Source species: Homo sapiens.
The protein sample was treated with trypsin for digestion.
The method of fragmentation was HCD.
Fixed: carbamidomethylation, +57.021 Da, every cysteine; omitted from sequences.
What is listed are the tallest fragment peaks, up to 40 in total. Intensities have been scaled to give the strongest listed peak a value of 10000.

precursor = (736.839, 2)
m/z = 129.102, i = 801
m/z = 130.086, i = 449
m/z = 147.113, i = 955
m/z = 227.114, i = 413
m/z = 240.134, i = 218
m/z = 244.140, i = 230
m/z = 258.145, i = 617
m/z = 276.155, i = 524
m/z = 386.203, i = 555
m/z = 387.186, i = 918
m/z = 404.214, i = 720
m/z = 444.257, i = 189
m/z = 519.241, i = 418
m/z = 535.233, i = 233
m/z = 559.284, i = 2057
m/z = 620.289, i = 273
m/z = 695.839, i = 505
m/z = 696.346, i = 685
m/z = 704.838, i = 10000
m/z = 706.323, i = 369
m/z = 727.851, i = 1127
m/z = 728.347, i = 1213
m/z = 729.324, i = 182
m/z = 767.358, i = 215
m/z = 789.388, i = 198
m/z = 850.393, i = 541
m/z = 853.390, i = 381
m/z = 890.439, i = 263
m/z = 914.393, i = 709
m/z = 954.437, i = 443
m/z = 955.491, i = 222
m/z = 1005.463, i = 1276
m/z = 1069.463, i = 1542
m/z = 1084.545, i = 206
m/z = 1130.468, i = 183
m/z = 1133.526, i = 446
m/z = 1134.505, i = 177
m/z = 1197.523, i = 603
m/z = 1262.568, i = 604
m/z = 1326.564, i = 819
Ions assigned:
  147.113 y1+
  276.155 y2+
  404.214 y3+
  519.241 y4+
  620.289 y5+
  767.358 y6+
  914.393 y7+
  1130.468 y9+
  244.140 b2+
  444.257 b4+
  559.284 b5+
  706.323 b6+
  853.390 b7+
  954.437 b8+
  1069.463 b9+
  535.233 b9++
  1197.523 b10+
  1326.564 b11+
  129.102 y1-H2O+
  130.086 y1-NH3+
  258.145 y2-H2O+
  386.203 y3-H2O+
  387.186 y3-NH3+
  850.393 y7-CH4SO+
  227.114 b2-NH3+
  789.388 b7-CH4SO+
  890.439 b8-CH4SO+
  1005.463 b9-CH4SO+
  1133.526 b10-CH4SO+
  1262.568 b11-CH4SO+
  704.838 parent-CH4SO++
Matches:
1) SRVTDM(+15.99)FTDQEK	0.99
PTMs: oxidation on M6 | Calculated monoisotopic mass: 1471.6613 Da | Source protein: Coiled-coil domain-containing protein 90B, mitochondrial (CCDC90B, Q9GZT6) | Organism: Homo sapiens | Order not shown by the fragments: S1-R2